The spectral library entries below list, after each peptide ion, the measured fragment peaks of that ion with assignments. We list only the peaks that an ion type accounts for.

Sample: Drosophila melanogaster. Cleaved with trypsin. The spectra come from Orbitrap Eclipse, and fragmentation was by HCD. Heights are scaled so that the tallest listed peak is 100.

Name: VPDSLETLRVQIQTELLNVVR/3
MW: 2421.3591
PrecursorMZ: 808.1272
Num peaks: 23
169.133 17 a2
175.119 14 y1
185.091 12 PD-CO internal
197.128 16 b2
200.139 14 VQ-CO internal
213.087 39 PD internal
228.134 14 VQ internal
242.149 13 QI internal
300.119 19 PDS internal
713.465 20 y6
775.103 33 y20³⁺
784.463 13 y13²⁺
841.012 13 y14²⁺
841.511 15 y14²⁺ M+1
891.532 44 y15²⁺
943.553 27 y8
956.053 84 y16²⁺
1012.592 33 y17²⁺
1056.110 54 y18²⁺
1071.615 28 y9
1113.623 100 y19²⁺
1162.148 37 y20²⁺
1184.697 17 y10
Estimated confidence: firm

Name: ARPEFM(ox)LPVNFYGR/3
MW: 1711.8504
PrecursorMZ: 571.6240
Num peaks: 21
169.133 32 PV-CO internal
175.119 8 y1
197.128 13 PV internal
374.676 29 b6²⁺
395.203 7 y3
426.722 12 y7²⁺
431.219 7 b7²⁺
454.240 9 b4
542.271 11 y4
601.308 42 b5
639.289 5 y5-NH3
656.314 56 y5
684.347 9 b6-CH4SO
748.343 50 b6
755.382 20 y6
797.428 6 b7-CH4SO
833.432 25 a7
835.415 7 y7-NH3
852.434 100 y7
861.427 33 b7
965.522 8 y8
Estimated confidence: firm

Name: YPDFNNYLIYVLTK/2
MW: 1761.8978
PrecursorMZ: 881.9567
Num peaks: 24
147.112 51 y1
185.092 26 PD-CO internal
213.087 66 PD internal
233.128 45 a2
248.160 100 y2
278.114 20 NY internal
360.156 26 PDF internal
361.245 88 y3
376.151 53 b3
460.314 46 y4
623.374 75 y5
736.459 44 y6
751.301 41 b6
800.421 36 y13²⁺
800.926 41 y13²⁺ M+1
849.542 62 y7
1012.607 27 y8
1126.636 23 y9
1140.538 58 b9
1240.701 30 y10
1303.598 29 b10
1387.757 37 y11
1502.783 30 y12
1503.787 37 y12 M+1
Estimated confidence: firm

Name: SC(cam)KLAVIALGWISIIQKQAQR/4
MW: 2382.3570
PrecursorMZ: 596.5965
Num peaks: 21
159.092 25 imm W
175.119 16 y1
216.113 14 GW-CO internal
244.108 32 GW internal
357.191 20 y3-NH3
436.259 15 y7²⁺
536.317 35 y9²⁺
560.287 12 b5
592.859 46 y10²⁺
630.367 28 y5
659.352 56 b6
685.898 46 y11²⁺
714.408 100 y12²⁺
758.425 40 y6
770.950 43 y13²⁺
772.436 29 b7
806.468 30 y14²⁺
843.472 49 b8
871.507 50 y7
984.590 21 y8
1071.623 71 y9
Estimated confidence: firm